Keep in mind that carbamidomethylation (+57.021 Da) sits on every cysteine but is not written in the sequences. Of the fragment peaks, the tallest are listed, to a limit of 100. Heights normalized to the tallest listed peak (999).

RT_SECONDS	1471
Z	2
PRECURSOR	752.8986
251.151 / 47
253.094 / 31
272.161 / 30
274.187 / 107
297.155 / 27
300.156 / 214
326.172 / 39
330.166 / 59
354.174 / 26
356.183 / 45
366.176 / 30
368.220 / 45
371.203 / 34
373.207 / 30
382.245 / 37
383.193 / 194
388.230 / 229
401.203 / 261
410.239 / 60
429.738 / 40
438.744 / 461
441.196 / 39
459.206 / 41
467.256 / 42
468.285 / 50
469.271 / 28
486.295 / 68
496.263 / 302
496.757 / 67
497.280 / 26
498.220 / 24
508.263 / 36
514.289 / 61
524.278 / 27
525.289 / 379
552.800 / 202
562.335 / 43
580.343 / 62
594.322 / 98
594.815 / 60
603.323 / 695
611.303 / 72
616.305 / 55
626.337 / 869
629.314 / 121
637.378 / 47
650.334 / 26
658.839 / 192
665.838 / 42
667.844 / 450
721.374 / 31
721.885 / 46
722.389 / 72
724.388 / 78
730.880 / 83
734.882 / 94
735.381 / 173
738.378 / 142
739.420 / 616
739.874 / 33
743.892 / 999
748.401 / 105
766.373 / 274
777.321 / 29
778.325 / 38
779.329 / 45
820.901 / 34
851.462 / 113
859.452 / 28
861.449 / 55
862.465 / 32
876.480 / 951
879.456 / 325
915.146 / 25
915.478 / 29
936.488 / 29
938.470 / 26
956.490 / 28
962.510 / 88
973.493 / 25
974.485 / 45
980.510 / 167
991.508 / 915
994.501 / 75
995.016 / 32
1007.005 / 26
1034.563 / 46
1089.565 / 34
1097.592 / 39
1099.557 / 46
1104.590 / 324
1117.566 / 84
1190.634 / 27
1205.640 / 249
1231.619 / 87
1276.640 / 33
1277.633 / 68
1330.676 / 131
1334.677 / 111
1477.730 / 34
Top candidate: GLETLDHLTHNVR 99%
Calculated monoisotopic mass: 1503.7794 Da
Explained intensity: 81%
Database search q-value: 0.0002
Source protein: 4-hydroxyphenylpyruvate dioxygenase (hppD, Q1D8M0)
Protein positions: 157-169
Species: Myxococcus xanthus
Order taken from the database: none
Fragment annotation:
m/z 251.151: int HL
m/z 253.094: int DH
m/z 272.161: a_3
m/z 274.187: y_2
m/z 300.156: b_3
m/z 330.166: int TLD
m/z 366.176: int LDH
m/z 371.203: y_3-NH3
m/z 373.207: a_4
m/z 383.193: b_4-H2O
m/z 388.230: y_3
m/z 401.203: b_4
m/z 429.738: y_7-H2O^2+
m/z 438.744: y_7^2+
m/z 459.206: int ETLD
m/z 486.295: a_5
m/z 508.263: y_4-NH3
m/z 514.289: b_5
m/z 525.289: y_4
m/z 552.800: y_9^2+
m/z 594.322: y_10-H2O^2+
m/z 594.815: y_10-NH3^2+
m/z 603.323: y_10^2+
m/z 611.303: b_6-H2O
m/z 616.305: b_11^2+
m/z 626.337: y_5
m/z 629.314: b_6
m/z 658.839: y_11-H2O^2+
m/z 665.838: b_12^2+
m/z 667.844: y_11^2+
m/z 722.389: y_6-NH3
m/z 724.388: y_12^2+
m/z 738.378: a_7
m/z 739.420: y_6
m/z 743.892: precursor-H2O^2+
m/z 766.373: b_7
m/z 851.462: a_8
m/z 859.452: y_7-NH3
m/z 861.449: b_8-H2O
m/z 876.480: y_7
m/z 879.456: b_8
m/z 973.493: y_8-H2O
m/z 974.485: y_8-NH3
m/z 980.510: b_9
m/z 991.508: y_8
m/z 1089.565: a_10
m/z 1099.557: b_10-H2O
m/z 1104.590: y_9
m/z 1117.566: b_10
m/z 1205.640: y_10
m/z 1330.676: b_12
m/z 1334.677: y_11

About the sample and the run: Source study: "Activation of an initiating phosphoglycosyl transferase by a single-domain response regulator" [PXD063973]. The sample under study is from Myxococcus xanthus DK 1622. Sample details: strain: DK1622 background; material: cells. The digest was prepared with trypsin. Measured on Orbitrap Exploris 480 (HCD).